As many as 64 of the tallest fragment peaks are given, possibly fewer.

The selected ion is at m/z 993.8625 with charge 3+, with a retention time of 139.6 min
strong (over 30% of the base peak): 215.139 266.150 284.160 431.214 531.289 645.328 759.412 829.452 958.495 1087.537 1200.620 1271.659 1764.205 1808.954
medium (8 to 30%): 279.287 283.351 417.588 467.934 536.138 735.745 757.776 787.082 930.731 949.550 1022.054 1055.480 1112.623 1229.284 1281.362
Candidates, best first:
1. STIELDTPSVKPAQLQALEEAINENIR (fairly high, 90%)
Formula: C128H215N35O46; Theoretical neutral mass: 2978.5560 Da; Mass error: +3.2 ppm; Backbone bonds with an ion: 9 of 26; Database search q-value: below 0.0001
Interpreted peaks:
- y9+, 1087.54
- b3-H2O+, 284.16
- y7+, 829.45
- y11+, 1271.66
- y8+, 958.50
- y16+, 1808.95
- y10+, 1200.62
- b4+, 431.21
- y5+, 645.33
- internal-TI, 215.14
- y4++, 266.15
- y4+, 531.29

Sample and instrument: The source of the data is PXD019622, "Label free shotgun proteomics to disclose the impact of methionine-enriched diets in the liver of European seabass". Source species: Dicentrarchus labrax. Recorded for this sample: material: liver; time: 85 days of feeding. Enzyme: trypsin. These spectra were measured on Q Exactive.